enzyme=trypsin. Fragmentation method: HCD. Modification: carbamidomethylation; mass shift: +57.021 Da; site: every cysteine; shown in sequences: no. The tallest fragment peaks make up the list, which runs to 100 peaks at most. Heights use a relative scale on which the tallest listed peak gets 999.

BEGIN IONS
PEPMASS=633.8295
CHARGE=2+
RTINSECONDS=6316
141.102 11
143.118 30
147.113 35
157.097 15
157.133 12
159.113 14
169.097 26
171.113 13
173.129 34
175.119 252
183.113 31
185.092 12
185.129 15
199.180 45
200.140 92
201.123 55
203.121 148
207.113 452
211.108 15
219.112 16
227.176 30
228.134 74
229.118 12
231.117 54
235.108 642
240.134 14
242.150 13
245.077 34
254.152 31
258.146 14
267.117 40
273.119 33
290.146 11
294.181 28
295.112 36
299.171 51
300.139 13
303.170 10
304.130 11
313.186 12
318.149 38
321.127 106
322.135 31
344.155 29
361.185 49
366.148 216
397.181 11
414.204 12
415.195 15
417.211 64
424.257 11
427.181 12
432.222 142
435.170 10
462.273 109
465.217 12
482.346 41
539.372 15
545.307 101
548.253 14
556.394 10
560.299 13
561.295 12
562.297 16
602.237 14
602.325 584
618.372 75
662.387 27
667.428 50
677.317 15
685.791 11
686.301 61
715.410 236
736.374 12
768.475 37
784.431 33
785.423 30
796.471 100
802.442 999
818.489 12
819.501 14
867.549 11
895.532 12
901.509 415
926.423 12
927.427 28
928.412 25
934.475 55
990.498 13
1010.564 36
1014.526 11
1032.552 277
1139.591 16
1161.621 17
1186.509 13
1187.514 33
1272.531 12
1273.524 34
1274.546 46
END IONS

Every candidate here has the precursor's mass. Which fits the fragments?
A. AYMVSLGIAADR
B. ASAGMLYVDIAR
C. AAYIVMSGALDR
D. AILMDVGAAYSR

Candidate A. Count of matched b and y ions: 13 for A, 1 for B, 3 for C and 2 for D.

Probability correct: 0.99
Labelled peaks: 143.118: int LG-28, 157.133: int IA-28, 171.113: int LG, 173.129: int SL-28, 175.119: y1, 183.113: int SL-18, 185.129: int IA, 201.123: int SL, 203.121: int MV-28, 207.113: a2, 231.117: int MV, 235.108: b2, 240.134: int SLG-18, 242.150: int GIA, 258.146: int SLG, 267.117: int YM-28, 273.119: y2-17, 290.146: y2, 295.112: int YM, 300.139: int MVS-18, 313.186: int GIAA, 318.149: int MVS, 344.155: y3-17, 361.185: y3, 366.148: b3, 415.195: y4-17, 432.222: y4, 465.217: b4, 545.307: y5, 602.325: y6, 715.410: y7, 784.431: y8-18, 785.423: y8-17, 802.442: y8, 901.509: y9, 1032.552: y10